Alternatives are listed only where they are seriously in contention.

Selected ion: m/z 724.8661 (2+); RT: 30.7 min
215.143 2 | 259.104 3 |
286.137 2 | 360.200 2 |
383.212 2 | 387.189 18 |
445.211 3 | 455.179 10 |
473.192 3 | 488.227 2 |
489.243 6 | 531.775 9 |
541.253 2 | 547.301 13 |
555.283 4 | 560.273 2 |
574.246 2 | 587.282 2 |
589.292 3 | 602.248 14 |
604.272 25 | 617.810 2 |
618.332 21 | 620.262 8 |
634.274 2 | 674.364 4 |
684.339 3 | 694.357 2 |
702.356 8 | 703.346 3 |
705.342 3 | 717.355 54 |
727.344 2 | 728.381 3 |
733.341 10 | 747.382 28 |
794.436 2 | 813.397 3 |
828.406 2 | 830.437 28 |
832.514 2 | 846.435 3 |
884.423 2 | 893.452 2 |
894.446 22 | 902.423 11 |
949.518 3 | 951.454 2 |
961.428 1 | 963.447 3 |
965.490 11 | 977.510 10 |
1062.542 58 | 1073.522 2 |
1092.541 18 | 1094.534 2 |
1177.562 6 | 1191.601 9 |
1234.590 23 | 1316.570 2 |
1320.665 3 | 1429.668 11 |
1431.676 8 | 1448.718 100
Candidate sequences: {"TLGDPAFEAPFQR": "secure"}
Modified residues: none
Calculated monoisotopic mass: 1447.7096 Da
Mass error: +5.6 ppm
Explained intensity: 55%
Bond coverage: 8 of 12
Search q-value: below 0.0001
Neutral mass: 1447.718 Da
Order not shown by the fragments: T1-L2, P10-R13
Ions assigned:
* 215.143 = b2
* 387.189 = b4
* 445.211 = internal PAFE
* 531.775 = y9++
* 547.301 = y4
* 555.283 = b6
* 589.292 = y10++
* 618.332 = y5
* 684.339 = b7-H2O
* 702.356 = b7
* 747.382 = y6
* 884.423 = b9-H2O
* 894.446 = y7
* 902.423 = b9
* 965.490 = y8
* 1062.542 = y9
* 1177.562 = y10
* 1234.590 = y11
* 1448.718 = prec

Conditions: Material from Phytophthora nicotianae was analysed. The sample: material: zoospore flagella membrane fraction; time: zoospore stage; medium: V8 liquid medium, then 2% water agar for 7 days, zoospores released in water; extract: membrane-enriched (Mem-PER), SDS-PAGE gel band in-gel tryptic digest. Protease: trypsin. Source instrument: timsTOF Pro.